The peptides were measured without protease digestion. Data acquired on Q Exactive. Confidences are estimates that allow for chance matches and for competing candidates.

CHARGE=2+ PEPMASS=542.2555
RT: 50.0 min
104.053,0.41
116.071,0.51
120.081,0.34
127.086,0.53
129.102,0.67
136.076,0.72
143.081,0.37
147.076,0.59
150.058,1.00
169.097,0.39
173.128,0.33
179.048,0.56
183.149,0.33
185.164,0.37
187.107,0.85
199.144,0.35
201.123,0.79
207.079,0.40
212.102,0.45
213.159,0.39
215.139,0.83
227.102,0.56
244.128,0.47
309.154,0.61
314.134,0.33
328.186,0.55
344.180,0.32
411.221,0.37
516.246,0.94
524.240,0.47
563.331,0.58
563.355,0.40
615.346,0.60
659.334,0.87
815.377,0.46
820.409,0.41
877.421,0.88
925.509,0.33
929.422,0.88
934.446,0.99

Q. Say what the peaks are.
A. 104.05 -> imm(M) | 127.09 -> a2 | 150.06 -> y1 | 207.08 -> y2 | 212.10 -> b3 | 309.15 -> internal-PGGP | 815.38 -> y9 | 820.41 -> b10 | 877.42 -> b11 | 929.42 -> y11 | 934.45 -> b12

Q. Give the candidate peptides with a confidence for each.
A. GPGGPRGGPSGGM, probability 99%

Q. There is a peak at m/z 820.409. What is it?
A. The peak at m/z 820.409 is b10: the first 10 residues (GPGGPRGGPS), charge 1+.

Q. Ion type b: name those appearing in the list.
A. b3, b10, b11 and b12.

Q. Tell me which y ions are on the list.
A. y1, y2, y9 and y11.